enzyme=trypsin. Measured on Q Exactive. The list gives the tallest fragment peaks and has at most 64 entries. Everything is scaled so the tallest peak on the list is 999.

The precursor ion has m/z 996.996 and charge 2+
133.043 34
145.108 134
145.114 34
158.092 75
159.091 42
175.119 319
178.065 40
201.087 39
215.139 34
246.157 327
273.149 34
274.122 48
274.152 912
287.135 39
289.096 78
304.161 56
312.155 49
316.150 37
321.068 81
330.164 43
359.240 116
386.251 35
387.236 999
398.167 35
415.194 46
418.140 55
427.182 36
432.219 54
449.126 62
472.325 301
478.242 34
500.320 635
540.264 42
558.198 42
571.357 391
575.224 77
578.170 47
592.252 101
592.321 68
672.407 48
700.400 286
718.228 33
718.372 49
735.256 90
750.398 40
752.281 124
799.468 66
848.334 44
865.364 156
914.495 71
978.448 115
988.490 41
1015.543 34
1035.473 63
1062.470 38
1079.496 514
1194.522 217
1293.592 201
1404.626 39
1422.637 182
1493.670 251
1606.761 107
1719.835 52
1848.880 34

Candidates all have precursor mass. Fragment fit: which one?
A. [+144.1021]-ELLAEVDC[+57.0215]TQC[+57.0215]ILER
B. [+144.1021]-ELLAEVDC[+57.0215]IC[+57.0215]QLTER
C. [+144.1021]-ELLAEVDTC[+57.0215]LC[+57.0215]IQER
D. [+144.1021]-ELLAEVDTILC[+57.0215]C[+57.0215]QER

Select D ([+144.1021]-ELLAEVDTILC[+57.0215]C[+57.0215]QER).

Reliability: firm
Explained peaks: 175.119 y1, 304.161 y2, 432.219 y3, 592.252 y4, 752.281 y5, 865.364 y6, 978.448 y7, 1079.496 y8, 1194.522 y9, 1293.592 y10, 1422.637 y11, 1493.670 y12, 1606.761 y13, 1719.835 y14, 274.152 b1, 387.236 b2, 500.320 b3, 571.357 b4, 700.400 b5, 799.468 b6, 914.495 b7, 1015.543 b8, 158.092 y1-NH3, 287.135 y2-NH3, 415.194 y3-NH3, 575.224 y4-NH3, 735.256 y5-NH3, 848.334 y6-NH3, 1062.470 y8-NH3, 1404.626 y11-H2O, 246.157 a1, 359.240 a2, 472.325 a3, 672.407 a5, 988.490 precursor-NH3^2, 201.087 internal AE, 215.139 internal TI, 274.122 internal LC[+57.0215], 289.096 internal C[+57.0215]Q, 312.155 internal DTI-H2O, 316.150 internal VDT, 321.068 internal C[+57.0215]C[+57.0215], 330.164 internal DTI, 418.140 internal C[+57.0215]QE, 449.126 internal C[+57.0215]C[+57.0215]Q, 578.170 internal C[+57.0215]C[+57.0215]QE, 133.043 C(cam) immonium, 145.108 cleaved tag